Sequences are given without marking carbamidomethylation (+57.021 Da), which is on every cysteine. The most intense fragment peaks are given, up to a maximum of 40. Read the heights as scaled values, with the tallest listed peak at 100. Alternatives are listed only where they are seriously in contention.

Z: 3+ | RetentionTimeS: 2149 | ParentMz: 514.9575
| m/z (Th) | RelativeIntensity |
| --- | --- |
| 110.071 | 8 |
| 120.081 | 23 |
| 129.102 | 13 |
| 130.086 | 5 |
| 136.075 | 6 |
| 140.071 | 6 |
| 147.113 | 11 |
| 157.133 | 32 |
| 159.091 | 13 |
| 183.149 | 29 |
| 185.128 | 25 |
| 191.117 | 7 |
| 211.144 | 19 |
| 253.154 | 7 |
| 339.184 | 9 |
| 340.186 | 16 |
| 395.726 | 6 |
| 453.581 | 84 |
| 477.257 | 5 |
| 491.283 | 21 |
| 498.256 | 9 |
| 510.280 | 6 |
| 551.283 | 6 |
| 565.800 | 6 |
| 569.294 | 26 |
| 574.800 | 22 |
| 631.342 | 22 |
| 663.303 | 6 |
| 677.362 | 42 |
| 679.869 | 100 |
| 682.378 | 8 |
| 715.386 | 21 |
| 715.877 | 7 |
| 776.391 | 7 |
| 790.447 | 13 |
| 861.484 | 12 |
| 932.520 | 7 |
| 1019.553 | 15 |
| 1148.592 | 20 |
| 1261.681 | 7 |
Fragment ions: 679.869 y12^2+ | 453.581 y12^3+ | 677.362 y5 | 157.133 a2 | 183.149 int(PL-28) | 569.294 int(PLESAA) | 185.128 b2 | 574.800 y10^2+ | 631.342 y11^2+ | 491.283 y4 | 715.386 y13^2+ | 1148.592 y10 | 211.144 int(PL) | 340.186 int(PLE) | 1019.553 y9 | 129.102 y1-18 | 159.091 imm W | 790.447 y6 | 861.484 y7 | 147.113 y1 | 498.256 int(PLESA) | 339.184 y5^2+ | 682.378 b7 | 1261.681 y11 | 715.877 y13^2+ iso1 | 932.520 y8 | 510.280 y9^2+ | 565.800 y10-18^2+ | 395.726 y6^2+ | 130.086 y1-17 | 477.257 y13^3+
Call: IAPLESAAIWSKEK
Confidence: almost certain, 99%
Close rivals: none in contention
Mods: none
Calculated mass: 1541.8453 Da
Precursor error: +3.4 ppm
Bond coverage: 11 of 13
Precursor neutral mass: 1541.851 Da

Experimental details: Experimental condition: run type: standard; material: synthetic tryptic peptide pool. Instrument: Orbitrap Fusion ETD (fragmentation by HCD). The peptides are synthetic standards.